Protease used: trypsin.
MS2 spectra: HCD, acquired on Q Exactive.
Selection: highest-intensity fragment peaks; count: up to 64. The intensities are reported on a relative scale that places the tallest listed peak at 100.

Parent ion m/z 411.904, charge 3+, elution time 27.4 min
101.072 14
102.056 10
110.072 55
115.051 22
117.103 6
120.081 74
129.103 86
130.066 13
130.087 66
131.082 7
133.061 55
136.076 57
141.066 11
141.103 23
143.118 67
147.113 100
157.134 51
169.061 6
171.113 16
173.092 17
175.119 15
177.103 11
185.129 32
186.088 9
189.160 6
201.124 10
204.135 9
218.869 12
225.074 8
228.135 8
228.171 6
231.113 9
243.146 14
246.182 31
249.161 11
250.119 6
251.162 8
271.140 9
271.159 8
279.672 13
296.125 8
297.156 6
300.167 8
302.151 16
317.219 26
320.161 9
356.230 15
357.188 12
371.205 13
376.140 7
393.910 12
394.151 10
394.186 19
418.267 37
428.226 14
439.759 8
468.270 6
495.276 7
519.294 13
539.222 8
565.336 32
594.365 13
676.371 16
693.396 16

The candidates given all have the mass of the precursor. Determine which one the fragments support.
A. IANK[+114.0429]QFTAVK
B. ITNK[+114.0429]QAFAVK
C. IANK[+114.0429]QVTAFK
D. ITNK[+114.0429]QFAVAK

A, that is, IANK[+114.0429]QFTAVK. The number of matched b and y ions is 9 for A, 3 for B, 6 for C and 2 for D.

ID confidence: firm, 99%
Assigned peaks:
y1	147.113
y1-H2O	129.103
immonium F	120.081
y1-NH3	130.087
a2	157.134
y4	418.267
y5	565.336
b2	185.129
y2	246.182
y3	317.219
int FTA-H2O	302.151
y6	693.396
y6-NH3	676.371
int ANK[+114.0429]	428.226
immonium Q	101.072
y4-NH3^2+	201.124
int FTA	320.161
b4^2+	271.159
y2-H2O	228.171
y7^2+	468.270